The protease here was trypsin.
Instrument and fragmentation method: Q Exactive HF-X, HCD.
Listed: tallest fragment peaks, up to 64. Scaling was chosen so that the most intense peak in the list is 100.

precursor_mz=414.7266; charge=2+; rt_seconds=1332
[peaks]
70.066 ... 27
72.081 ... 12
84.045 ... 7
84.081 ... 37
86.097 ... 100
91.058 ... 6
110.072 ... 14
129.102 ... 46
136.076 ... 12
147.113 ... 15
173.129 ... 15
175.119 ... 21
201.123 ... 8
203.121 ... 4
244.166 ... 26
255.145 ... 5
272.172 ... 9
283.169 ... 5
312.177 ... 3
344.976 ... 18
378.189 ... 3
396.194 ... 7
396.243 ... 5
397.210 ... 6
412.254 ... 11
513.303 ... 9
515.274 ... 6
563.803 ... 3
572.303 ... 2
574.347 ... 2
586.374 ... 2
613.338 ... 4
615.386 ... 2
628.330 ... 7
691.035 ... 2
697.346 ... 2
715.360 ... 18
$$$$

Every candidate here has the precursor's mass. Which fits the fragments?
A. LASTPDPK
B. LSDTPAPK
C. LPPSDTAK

The answer is LSDTPAPK, option B. The number of matched b and y ions is 3 for A, 7 for B and 2 for C.

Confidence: secure, 99%
Ion assignments: y1 +K = 147.11, y2 +P = 244.17, y4 +PA = 412.25, y5 +T = 513.30, y6 +D = 628.33, y7 +S = 715.36, b2 +LS = 201.12, y1-H2O = 129.10, y7-H2O = 697.35, a2 = 173.13, imm(P) = 70.07, imm(K-NH3) = 84.08, imm(L/I) = 86.10